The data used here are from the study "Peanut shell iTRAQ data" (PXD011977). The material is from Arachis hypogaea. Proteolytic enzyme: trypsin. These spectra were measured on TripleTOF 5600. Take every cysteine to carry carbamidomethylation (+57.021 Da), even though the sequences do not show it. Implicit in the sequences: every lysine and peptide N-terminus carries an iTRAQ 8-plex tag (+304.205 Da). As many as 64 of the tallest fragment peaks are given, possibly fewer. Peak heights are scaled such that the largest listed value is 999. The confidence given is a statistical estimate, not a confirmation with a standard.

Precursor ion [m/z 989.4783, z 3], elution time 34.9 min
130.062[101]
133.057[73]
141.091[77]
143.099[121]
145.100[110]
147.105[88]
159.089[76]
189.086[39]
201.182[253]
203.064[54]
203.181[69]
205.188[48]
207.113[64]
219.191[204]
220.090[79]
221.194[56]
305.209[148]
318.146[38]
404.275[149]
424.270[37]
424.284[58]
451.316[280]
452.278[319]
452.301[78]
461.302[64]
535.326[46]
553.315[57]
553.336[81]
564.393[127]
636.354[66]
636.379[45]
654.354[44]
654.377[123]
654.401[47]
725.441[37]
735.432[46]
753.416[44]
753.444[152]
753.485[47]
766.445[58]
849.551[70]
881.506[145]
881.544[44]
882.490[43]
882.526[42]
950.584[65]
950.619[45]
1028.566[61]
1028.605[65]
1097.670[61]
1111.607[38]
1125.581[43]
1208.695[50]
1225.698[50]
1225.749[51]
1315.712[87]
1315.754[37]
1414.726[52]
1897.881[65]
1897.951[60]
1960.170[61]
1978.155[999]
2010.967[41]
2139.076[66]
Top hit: VGFSASSGQQYQSHELQSWSFTSN
Confidence: high, 85%
Mods: only the fixed ones
Molecular formula: C123[13C]7H188N35[15N]O44
Monoisotopic mass: 2965.3785 Da
Share of listed intensity explained: 14%
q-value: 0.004
Observed mass: 2965.413 Da
Residues whose order the peaks leave open: F3-A5, S6-Q9, Q10-E15, S18-T22, S23-N24
Fragment annotation: 220.090 (y2), 404.275 (b1), 461.302 (b2), 766.445 (b5), 1125.581 (b9), 1897.881 (b15), 2010.967 (b16), 2139.076 (b17), 203.064 (y2-NH3), 159.089 (W immonium), 305.209 (intact tag)